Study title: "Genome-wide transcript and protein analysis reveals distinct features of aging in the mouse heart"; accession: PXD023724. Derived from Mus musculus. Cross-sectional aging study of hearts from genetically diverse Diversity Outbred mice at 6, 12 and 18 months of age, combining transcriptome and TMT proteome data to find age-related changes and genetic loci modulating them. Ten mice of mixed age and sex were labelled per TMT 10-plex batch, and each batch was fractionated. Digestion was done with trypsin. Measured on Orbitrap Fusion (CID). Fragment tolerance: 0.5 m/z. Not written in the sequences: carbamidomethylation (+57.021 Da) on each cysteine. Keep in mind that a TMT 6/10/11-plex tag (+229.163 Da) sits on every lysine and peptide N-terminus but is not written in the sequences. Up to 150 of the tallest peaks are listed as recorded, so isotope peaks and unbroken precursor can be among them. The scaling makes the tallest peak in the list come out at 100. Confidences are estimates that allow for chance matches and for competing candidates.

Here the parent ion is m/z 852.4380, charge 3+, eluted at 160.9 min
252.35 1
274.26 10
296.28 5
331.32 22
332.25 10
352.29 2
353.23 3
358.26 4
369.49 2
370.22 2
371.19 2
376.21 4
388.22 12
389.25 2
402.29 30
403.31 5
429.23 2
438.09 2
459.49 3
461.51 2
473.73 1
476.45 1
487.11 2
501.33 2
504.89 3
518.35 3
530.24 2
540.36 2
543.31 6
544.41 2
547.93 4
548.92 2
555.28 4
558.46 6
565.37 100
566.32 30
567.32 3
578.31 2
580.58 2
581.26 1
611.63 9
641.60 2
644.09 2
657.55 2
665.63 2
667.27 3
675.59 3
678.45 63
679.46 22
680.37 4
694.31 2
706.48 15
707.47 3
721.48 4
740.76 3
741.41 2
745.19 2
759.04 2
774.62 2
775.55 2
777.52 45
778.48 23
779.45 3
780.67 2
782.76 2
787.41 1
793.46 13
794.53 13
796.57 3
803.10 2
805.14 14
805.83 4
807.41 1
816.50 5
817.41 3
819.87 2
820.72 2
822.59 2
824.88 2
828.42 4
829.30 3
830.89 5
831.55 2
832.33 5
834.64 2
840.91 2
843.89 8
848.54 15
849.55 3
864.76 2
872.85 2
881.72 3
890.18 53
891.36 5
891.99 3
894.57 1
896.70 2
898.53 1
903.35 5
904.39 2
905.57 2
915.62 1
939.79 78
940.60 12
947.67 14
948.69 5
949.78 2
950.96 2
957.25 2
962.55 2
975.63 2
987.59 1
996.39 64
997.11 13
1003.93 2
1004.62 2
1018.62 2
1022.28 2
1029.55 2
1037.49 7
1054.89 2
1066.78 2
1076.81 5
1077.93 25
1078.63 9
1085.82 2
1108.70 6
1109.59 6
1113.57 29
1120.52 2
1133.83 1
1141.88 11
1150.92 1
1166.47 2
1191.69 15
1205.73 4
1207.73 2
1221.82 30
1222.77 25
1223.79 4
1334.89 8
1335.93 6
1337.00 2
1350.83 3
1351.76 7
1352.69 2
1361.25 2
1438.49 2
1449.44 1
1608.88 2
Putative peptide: QGQYSPM[Oxidation]AIEEQ[Deamidated]VAVIYAGVR
Est. probability: 55%
Also possible: QGQYSP[Oxidation]MAIEEQ[Deamidated]VAVIYAGVR 30%; something else 15%
Protein's organism: Mus musculus
Marked peaks (first sequence): 565.37 y5, 939.79 b15++, 996.39 b16++, 678.45 y6, 890.18 b14++, 777.52 y7, 1221.82 b9, 402.29 y4, 566.32 y5 M+1, 1222.77 b9 M+1, 1077.93 b17++, 778.48 y7 M+1, 679.46 y6 M+1, 331.32 y3, 848.54 y8, 706.48 b4, 947.67 y9, 805.14 b12++, 793.46 b5, 1141.88 b19++, 274.26 y2, 611.63 b9++, 1334.89 y12, 1037.49 b7, 1108.70 b8, 1335.93 y12 M+1, 543.31 b3, 403.31 y4 M+1, 948.69 y9 M+1, 1076.81 y10, 1205.73 y11, 358.26 b1, 1350.83 b10, 707.47 b4 M+1, 849.55 y8 M+1, 775.55 b5-H2O, 1608.88 b12, 544.41 b3 M+1